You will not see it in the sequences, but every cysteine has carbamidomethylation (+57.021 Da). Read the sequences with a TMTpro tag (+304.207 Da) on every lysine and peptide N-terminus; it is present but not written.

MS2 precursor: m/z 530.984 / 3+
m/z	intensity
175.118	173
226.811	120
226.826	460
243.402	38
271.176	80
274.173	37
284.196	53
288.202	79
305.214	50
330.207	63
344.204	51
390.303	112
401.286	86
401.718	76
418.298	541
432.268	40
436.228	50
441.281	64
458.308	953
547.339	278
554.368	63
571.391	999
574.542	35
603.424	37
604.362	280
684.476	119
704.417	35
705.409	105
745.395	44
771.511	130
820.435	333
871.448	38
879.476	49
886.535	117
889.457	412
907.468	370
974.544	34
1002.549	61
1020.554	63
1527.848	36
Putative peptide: IEGTDSILGLLR
Est. probability: 99%
Formula: C64[13C]7H124N16[15N]2O22
Explained intensity: 82%
Bond coverage: 11 of 11
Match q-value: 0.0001
Source protein: Mannose-1-phosphate guanyltransferase (Bd1685, Q6MME9)
Protein positions: 106-117
Peak assignments:
- 175.118: y1
- 288.202: y2
- 401.286: y3
- 458.308: y4
- 571.391: y5
- 684.476: y6
- 771.511: y7
- 886.535: y8
- 418.298: b1
- 547.339: b2
- 604.362: b3
- 705.409: b4
- 820.435: b5
- 907.468: b6
- 1020.554: b7
- 271.176: y2-NH3
- 441.281: y4-NH3
- 554.368: y5-NH3
- 889.457: b6-H2O
- 1002.549: b7-H2O
- 390.303: a1
- 879.476: a6
- 284.196: internal ILG
- 305.214: intact tag

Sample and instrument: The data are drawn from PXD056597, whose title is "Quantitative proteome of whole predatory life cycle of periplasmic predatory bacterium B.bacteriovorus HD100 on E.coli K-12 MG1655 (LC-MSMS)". Derived from Bdellovibrio bacteriovorus HD100. Proteins were digested with trypsin. What were the spectra measured on? Orbitrap Fusion Lumos.